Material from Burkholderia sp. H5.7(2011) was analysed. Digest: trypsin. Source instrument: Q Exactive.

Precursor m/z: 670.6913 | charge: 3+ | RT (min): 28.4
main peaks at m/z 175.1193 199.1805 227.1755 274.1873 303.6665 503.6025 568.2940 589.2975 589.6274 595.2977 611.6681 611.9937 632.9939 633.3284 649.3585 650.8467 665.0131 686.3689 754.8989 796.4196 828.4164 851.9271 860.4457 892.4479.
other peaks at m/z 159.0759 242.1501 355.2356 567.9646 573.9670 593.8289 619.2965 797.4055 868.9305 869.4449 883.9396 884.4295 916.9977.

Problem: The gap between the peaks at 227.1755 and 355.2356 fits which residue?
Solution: Difference 128.0601, in line with glutamine (Q) (residue mass 128.0586).

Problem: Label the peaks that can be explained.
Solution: {"175.1193": "y1", "199.1805": "a2", "227.1755": "b2", "242.1501": "internal LQ", "274.1873": "y2", "355.2356": "b3", "593.8289": "y9 2+", "595.2977": "y14 3+", "632.9939": "y15 3+", "633.3284": "y15 3+ 13C", "649.3585": "precursor-CH4SO 3+", "650.8467": "y10 2+", "665.0131": "precursor-NH3 3+", "686.3689": "y11 2+", "754.8989": "y12 2+", "796.4196": "y13-CH4SO 2+", "828.4164": "y13 2+", "860.4457": "y14-CH4SO 2+", "868.9305": "b14 2+", "883.9396": "y14-NH3 2+", "892.4479": "y14 2+"}

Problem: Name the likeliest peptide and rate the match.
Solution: ILQM(ox)HANQREEIKEVR
Probability correct: 0.99
Lower-ranked matches: -